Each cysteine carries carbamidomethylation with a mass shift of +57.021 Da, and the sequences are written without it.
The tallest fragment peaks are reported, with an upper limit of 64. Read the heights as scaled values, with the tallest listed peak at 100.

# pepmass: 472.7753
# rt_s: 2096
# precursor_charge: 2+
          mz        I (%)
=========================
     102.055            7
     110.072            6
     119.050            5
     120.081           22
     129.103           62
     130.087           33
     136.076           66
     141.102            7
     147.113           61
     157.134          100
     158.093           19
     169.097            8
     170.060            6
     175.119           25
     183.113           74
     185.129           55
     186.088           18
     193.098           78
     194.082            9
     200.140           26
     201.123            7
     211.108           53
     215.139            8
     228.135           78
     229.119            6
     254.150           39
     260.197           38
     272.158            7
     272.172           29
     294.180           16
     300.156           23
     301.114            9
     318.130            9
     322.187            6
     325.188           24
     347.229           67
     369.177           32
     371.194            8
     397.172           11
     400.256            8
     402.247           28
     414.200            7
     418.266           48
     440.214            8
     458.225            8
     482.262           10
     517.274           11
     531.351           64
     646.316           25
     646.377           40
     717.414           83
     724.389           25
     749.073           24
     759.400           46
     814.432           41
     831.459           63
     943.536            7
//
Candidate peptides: {"LNADLASLK": "very high, 99%"}
Mods: none; Precursor error: +2.3 ppm; Share of listed intensity explained: 63%; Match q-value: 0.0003; Neutral mass: 943.536 Da
Assignments:
mz,ion
129.10,y1-18
130.09,y1-17
147.11,y1
157.13,internal LA-28
158.09,internal NA-28
185.13,internal LA
186.09,internal NA
200.14,a2
201.12,y4-17^2
211.11,b2-17
228.14,b2
229.12,internal DL
254.15,internal LAS-18
260.20,y2
272.16,internal LAS
300.16,internal ADL
301.11,internal NAD
347.23,y3
371.19,internal ADLA
397.17,b4-17
400.26,y4-18
414.20,b4
418.27,y4
531.35,y5
646.38,y6
717.41,y7
814.43,y8-17
831.46,y8

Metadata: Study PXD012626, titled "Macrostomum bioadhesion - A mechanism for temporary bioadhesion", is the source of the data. Sample from Macrostomum lignano. Conditions of this sample: strain: DV1; material: tail tissue; extract: deglycosylated. Proteins were cut into peptides with trypsin. Fragmentation: HCD; instrument: Q Exactive.